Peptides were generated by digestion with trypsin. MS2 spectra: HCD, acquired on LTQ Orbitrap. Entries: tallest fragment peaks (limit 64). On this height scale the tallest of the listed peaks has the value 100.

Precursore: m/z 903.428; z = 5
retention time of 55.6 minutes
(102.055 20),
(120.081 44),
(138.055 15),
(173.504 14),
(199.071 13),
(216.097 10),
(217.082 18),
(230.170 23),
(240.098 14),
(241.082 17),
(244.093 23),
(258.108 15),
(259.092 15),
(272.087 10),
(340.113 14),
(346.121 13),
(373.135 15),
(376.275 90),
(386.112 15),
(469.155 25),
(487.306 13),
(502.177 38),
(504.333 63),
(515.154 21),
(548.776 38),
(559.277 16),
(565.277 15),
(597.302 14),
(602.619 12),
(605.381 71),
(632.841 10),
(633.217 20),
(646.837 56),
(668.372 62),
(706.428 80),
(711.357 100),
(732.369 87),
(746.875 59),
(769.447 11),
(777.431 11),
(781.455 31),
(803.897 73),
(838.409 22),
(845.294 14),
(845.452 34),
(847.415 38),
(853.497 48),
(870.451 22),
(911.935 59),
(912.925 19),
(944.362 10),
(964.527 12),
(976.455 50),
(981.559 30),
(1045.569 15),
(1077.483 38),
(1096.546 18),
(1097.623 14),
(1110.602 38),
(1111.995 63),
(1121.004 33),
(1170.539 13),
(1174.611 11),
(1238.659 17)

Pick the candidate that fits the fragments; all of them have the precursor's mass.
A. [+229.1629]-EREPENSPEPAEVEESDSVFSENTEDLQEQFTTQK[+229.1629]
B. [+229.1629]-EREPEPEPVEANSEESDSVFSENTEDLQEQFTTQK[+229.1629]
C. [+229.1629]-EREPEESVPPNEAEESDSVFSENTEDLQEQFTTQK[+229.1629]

Option B: [+229.1629]-EREPEPEPVEANSEESDSVFSENTEDLQEQFTTQK[+229.1629]. Tally of matched b and y ions: 15 for A, 22 for B and 15 for C.

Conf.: secure, 99%
Peak annotations: 711.36 [b10++], 376.28 [y1], 706.43 [y4], 803.90 [b12++], 605.38 [y3], 1112.00 [b18-H2O++], 504.33 [y2], 746.88 [b11++], 911.94 [b14++], 646.84 [b9++], 976.46 [b15++], 853.50 [y5], 120.08 [F immonium], 548.78 [b7++], 1110.60 [y7], 1077.48 [b17++], 847.42 [b13++], 1121.00 [b18++], 981.56 [y6], 244.09 [int EN], 230.17 [cleaved tag], 838.41 [b13-H2O++], 870.45 [b5], 102.06 [E immonium], 217.08 [int SE], 1096.55 [b7], 1238.66 [y8], 241.08 [int EE-H2O], 258.11 [int QE], 259.09 [int EE], 240.10 [int QE-H2O], 597.30 [b8++], 487.31 [y2-NH3], 346.12 [int SEE], 199.07 [int SE-H2O], 1170.54 [b19++], 964.53 [y6-NH3], 216.10 [int NT]